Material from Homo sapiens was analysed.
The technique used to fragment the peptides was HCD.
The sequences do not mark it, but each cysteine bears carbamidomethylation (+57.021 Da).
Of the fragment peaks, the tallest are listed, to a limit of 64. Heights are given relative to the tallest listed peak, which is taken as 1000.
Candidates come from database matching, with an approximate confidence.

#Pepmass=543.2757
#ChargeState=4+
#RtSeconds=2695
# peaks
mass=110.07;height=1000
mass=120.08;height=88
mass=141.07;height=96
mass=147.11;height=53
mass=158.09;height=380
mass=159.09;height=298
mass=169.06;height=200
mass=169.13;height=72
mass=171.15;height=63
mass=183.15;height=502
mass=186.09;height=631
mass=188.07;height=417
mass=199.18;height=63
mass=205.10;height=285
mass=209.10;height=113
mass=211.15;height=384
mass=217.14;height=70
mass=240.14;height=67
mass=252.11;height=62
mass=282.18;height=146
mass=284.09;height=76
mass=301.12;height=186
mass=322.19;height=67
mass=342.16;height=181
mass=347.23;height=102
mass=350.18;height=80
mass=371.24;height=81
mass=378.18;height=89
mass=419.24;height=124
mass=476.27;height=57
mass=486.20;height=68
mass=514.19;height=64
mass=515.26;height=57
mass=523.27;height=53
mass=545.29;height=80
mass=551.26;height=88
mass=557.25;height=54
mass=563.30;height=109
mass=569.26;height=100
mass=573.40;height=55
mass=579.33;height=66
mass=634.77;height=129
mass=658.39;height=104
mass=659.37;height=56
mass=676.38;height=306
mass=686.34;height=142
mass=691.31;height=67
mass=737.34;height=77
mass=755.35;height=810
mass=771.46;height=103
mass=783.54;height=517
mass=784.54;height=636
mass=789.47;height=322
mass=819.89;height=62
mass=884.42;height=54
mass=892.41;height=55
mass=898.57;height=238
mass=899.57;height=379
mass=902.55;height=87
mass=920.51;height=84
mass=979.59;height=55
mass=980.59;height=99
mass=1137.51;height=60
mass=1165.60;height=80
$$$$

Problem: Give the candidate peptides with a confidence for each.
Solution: LPLAHGSLLMMNHPTNTHW
Probability: 99%
Competing matches: none

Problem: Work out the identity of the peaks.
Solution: 205.10 = y1 | 342.16 = y2 | 557.25 = y4 | 755.35 = y6 | 378.18 = y6++ | 892.41 = y7 | 1137.51 = y9 | 569.26 = y9++ | 634.77 = y10++ | 691.31 = y11++ | 819.89 = y14++ | 686.34 = y18+++ | 211.15 = b2 | 676.38 = b7 | 789.47 = b8 | 902.55 = b9 | 737.34 = y6-H2O | 771.46 = b8-H2O | 183.15 = a2 | 209.10 = int. AH | 252.11 = int. NH | 282.18 = int. PLA | 322.19 = int. LAH | 419.24 = int. PLAH | 476.27 = int. PLAHG | 514.19 = int. MMNH | 551.26 = int. PTNTH | 563.30 = int. PLAHGS | 110.07 = imm. H | 159.09 = imm. W

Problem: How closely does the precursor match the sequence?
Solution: The computed m/z is 543.2726; the error is therefore +5.8 ppm.